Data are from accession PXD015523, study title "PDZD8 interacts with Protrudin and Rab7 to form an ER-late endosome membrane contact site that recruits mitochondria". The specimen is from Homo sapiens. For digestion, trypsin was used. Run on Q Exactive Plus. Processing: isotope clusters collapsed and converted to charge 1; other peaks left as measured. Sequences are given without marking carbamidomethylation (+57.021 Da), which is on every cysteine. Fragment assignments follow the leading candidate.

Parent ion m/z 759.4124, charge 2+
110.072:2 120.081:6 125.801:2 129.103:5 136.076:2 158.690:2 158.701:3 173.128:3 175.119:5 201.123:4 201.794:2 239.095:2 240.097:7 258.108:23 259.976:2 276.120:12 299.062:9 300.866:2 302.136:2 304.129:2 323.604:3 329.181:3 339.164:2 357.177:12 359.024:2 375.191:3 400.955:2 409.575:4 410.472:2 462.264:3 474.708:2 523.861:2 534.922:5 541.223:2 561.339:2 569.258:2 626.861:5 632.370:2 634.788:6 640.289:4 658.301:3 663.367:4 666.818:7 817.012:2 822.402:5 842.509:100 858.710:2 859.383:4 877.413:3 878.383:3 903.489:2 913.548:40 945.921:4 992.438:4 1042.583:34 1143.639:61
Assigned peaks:
* 175.119 = y1+
* 462.264 = y4+
* 561.339 = y5+
* 632.370 = y6+
* 842.509 = y8+
* 913.548 = y9+
* 1042.583 = y10+
* 1143.639 = y11+
* 276.120 = b3+
* 375.191 = b4+
* 663.367 = y13-H2O++
* 258.108 = b3-H2O+
* 357.177 = b4-H2O+
* 658.301 = b7-H2O+
* 173.128 = internal TV-CO
* 201.123 = internal TV
* 302.136 = internal TEA
What it could be:
- SSTVTEAPIAVVTSR (prob. 0.99)
Mods: none
Calculated monoisotopic mass: 1516.8097 Da
Bond coverage: 9 of 14
Protein: Serine/threonine-protein kinase Nek9 (NEK9, Q8TD19)
Protein's organism: Homo sapiens
Measured neutral mass: 1516.810 Da
Order not shown by the fragments: S1-T3, P8-I9, V12-S14